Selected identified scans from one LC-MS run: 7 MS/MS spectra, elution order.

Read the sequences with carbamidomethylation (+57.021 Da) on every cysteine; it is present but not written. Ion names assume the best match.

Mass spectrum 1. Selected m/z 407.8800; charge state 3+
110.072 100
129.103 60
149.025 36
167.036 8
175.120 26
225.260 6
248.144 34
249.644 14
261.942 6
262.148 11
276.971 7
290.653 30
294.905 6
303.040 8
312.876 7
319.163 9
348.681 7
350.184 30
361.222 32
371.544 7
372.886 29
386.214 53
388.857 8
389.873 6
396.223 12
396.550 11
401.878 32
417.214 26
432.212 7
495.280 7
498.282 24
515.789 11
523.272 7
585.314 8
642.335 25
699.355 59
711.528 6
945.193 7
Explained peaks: imm H = 110.07 | y1 = 175.12 | y4++ = 249.64 | y2 = 262.15 | b5++ = 290.65 | b6++ = 319.16 | y7++ = 350.18 | y3 = 361.22 | b3 = 386.21 | p-H2O+++ = 401.88 | a4 = 495.28 | y4 = 498.28 | b4 = 523.27 | y5 = 585.31 | y6 = 642.34 | y7 = 699.36
Possible peptides: {"RTQHGGSHVSR": "99%"}
Formula: C48H80N22O16 | Neutral mass: 1220.618 Da | Stretches of unproven order: R1-Q3

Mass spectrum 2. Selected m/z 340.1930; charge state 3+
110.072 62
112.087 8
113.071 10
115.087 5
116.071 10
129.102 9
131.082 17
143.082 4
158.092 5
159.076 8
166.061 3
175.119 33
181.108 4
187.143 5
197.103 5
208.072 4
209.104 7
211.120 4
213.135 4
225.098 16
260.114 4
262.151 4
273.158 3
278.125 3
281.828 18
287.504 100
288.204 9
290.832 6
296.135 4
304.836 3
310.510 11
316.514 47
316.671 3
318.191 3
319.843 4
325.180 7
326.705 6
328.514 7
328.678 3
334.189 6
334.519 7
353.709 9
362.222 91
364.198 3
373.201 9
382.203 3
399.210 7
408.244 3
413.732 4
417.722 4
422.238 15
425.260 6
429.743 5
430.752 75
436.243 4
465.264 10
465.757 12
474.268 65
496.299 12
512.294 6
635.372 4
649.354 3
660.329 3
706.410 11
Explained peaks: imm H = 110.07 | imm R-NH3 = 112.09 | a2 = 131.08 | y1-NH3 = 158.09 | b2 = 159.08 | y1 = 175.12 | int HA-CO = 181.11 | int SH-CO = 197.10 | int HA = 209.10 | y3++ = 213.14 | int SH = 225.10 | b3-H2O = 278.13 | y7+++ = 287.50 | y2 = 288.20 | b3 = 296.14 | y8+++ = 316.51 | y5-NH3++ = 318.19 | y5++ = 326.71 | p-H2O+++ = 334.19 | p-NH3+++ = 334.52 | y6-NH3++ = 353.71 | y6++ = 362.22 | y7-NH3++ = 422.24 | y3 = 425.26 | y7++ = 430.75 | int HARA = 436.24 | y8-H2O++ = 465.26 | y8-NH3++ = 465.76 | y8++ = 474.27 | y4 = 496.30 | y5-NH3 = 635.37 | y6-NH3 = 706.41
Possible peptides: {"ASHARAHLR": "99%"}
Formula: C42H71N19O11 | Neutral mass: 1017.557 Da | Stretches of unproven order: none

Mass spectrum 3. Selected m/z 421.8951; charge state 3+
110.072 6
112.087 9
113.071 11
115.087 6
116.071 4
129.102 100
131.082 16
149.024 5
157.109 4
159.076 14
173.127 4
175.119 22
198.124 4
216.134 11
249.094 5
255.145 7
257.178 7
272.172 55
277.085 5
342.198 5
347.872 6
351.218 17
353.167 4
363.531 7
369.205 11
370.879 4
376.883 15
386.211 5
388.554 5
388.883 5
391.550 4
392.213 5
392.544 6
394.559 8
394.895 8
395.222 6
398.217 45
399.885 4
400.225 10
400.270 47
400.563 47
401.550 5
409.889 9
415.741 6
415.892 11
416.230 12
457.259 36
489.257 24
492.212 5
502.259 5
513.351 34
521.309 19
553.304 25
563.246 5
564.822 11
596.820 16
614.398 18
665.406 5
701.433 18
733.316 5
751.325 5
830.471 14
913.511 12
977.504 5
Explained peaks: imm R-NH3 = 112.09 | a2 = 131.08 | y1-H2O = 157.11 | b2 = 159.08 | y1 = 175.12 | int SK-H2O = 198.12 | int SK = 216.13 | y2-NH3 = 255.15 | y4++ = 257.18 | y2 = 272.17 | int M[Oxidation]E = 277.09 | y6++ = 351.22 | y9+++ = 369.21 | y10+++ = 398.22 | y3 = 400.27 | p-CH4SO+++ = 400.56 | y7++ = 415.74 | p-H2O+++ = 415.89 | p-H2O+++ M+1 = 416.23 | y8-CH4SO++ = 457.26 | y8++ = 489.26 | int SKM[Oxidation]E = 492.21 | y4 = 513.35 | y9-CH4SO++ = 521.31 | y9++ = 553.30 | b5 = 563.25 | y10-CH4SO++ = 564.82 | y10++ = 596.82 | y5 = 614.40 | y6 = 701.43 | b7-H2O = 733.32 | b7 = 751.33 | y7 = 830.47 | y8-CH4SO = 913.51 | y8 = 977.50
Possible peptides: {"ASKM[Oxidation]ESTIKPR": "99%"}
Formula: C52H94N16O18S | Neutral mass: 1262.663 Da | Stretches of unproven order: none

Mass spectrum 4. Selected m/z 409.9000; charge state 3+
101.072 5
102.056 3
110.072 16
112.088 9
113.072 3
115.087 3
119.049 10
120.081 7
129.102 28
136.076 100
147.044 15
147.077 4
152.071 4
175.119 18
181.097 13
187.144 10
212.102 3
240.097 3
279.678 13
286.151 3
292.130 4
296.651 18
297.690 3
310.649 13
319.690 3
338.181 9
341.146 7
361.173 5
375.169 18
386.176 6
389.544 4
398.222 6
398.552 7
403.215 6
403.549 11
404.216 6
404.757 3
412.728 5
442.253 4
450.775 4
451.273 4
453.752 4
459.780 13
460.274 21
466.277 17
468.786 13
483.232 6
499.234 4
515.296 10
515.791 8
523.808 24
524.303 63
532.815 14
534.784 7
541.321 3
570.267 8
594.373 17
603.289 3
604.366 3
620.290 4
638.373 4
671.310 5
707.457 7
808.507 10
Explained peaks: imm Q = 101.07 | imm R-NH3 = 112.09 | imm Y = 136.08 | y1 = 175.12 | b2 = 292.13 | y4++ = 297.69 | y2 = 338.18 | y6++ = 404.76 | y7-H2O++ = 459.78 | y7-NH3++ = 460.27 | y3 = 466.28 | y7++ = 468.79 | y8-H2O++ = 523.81 | y8-NH3++ = 524.30 | y8++ = 532.82 | y4 = 594.37 | y5 = 707.46 | y6 = 808.51
Possible peptides: {"YQQTIKKYR": "99%"}
Formula: C56H90N16O15 | Neutral mass: 1226.678 Da | Stretches of unproven order: none

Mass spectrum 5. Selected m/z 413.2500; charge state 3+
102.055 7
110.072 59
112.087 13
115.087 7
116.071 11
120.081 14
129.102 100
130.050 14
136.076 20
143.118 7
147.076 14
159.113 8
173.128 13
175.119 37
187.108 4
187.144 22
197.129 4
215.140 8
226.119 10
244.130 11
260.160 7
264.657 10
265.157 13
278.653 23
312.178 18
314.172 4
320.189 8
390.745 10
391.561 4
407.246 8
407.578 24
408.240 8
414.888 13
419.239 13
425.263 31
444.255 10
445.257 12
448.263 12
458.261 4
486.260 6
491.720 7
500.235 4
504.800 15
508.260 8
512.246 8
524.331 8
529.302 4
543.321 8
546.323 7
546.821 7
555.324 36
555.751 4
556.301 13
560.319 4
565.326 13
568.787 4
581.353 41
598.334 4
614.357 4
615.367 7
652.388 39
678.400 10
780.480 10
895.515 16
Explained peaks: imm H = 110.07 | imm R-NH3 = 112.09 | y1 = 175.12 | int TL-CO = 187.14 | int TL-H2O = 197.13 | int TL = 215.14 | int DK = 244.13 | y2 = 312.18 | y7++ = 390.75 | b8++ = 407.25 | p-NH3+++ = 407.58 | y3-NH3 = 408.24 | y3 = 425.26 | y8++ = 448.26 | b4 = 458.26 | y9++ = 504.80 | y4 = 524.33 | y10-H2O++ = 546.32 | y10-H2O++ M+1 = 546.82 | y10++ = 555.32 | y5 = 581.35 | y6 = 652.39 | y7 = 780.48 | y8 = 895.52
Possible peptides: {"KTLDKAGVLHR": "99%"}
Formula: C54H96N18O15 | Neutral mass: 1236.728 Da | Stretches of unproven order: none

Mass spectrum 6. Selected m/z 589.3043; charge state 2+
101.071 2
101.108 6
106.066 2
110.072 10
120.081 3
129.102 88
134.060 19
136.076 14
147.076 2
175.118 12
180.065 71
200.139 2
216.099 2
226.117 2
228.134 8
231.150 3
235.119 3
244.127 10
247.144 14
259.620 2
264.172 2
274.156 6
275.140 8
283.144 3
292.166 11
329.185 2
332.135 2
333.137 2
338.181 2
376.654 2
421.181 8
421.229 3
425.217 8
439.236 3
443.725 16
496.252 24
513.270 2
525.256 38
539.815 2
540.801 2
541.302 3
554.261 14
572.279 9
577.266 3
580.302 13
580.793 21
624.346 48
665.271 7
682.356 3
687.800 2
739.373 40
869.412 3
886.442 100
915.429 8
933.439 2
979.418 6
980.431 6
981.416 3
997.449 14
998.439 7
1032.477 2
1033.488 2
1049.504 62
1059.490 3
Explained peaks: a1 = 101.11 | imm F = 120.08 | imm Y = 136.08 | y1 = 175.12 | int KA = 200.14 | int DK = 244.13 | a2 = 264.17 | b2-H2O = 274.16 | b2-NH3 = 275.14 | b2 = 292.17 | y2 = 338.18 | y3 = 425.22 | b3 = 439.24 | y7++ = 443.73 | y4 = 496.25 | y8++ = 525.26 | b4 = 554.26 | p-H2O++ = 580.30 | p-NH3++ = 580.79 | y5 = 624.35 | b5 = 682.36 | y6 = 739.37 | y7-NH3 = 869.41 | y7 = 886.44 | y8-NH3 = 1032.48 | y8-NH3 M+1 = 1033.49 | y8 = 1049.50
Possible peptides: {"KYFDKASYR": "99%"}
Formula: C55H80N14O15 | Neutral mass: 1176.594 Da | Stretches of unproven order: none

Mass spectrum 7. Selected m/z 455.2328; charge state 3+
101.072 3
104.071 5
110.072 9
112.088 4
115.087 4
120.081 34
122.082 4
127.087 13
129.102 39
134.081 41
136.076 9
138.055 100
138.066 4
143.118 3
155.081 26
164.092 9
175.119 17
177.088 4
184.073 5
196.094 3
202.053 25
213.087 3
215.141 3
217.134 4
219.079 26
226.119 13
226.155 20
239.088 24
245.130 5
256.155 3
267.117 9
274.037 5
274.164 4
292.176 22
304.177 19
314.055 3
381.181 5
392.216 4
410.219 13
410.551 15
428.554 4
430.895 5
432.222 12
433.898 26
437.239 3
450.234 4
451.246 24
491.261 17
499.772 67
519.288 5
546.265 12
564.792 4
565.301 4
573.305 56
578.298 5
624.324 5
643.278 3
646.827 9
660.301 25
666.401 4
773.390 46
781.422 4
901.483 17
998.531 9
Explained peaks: imm Q = 101.07 | imm R-NH3 = 112.09 | imm F = 120.08 | b2-CH4SO = 155.08 | y1 = 175.12 | int FP-CO = 217.13 | b2 = 219.08 | int PK = 226.16 | int FP = 245.13 | y3 = 432.22 | p-CH4SO+++ = 433.90 | y7++ = 451.25 | y8-NH3++ = 491.26 | y8++ = 499.77 | y4 = 546.27 | y9-NH3++ = 564.79 | y9++ = 573.31 | y5-NH3 = 643.28 | y10++ = 646.83 | y5 = 660.30 | y6 = 773.39 | y7 = 901.48 | y8 = 998.53
Possible peptides: {"AM[Oxidation]FPKLNNQER": "99%"}
Formula: C58H94N18O18S | Neutral mass: 1362.677 Da | Stretches of unproven order: Q9-E10

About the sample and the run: Taxon: Homo sapiens. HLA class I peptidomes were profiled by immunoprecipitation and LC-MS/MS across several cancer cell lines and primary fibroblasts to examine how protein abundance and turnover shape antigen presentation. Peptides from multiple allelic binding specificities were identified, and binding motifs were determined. Sample conditions: strain: HCC1143; material: cells; extract: HLA class I bound peptides (immunoprecipitation); method: Q Exactive. Acquired with HCD fragmentation.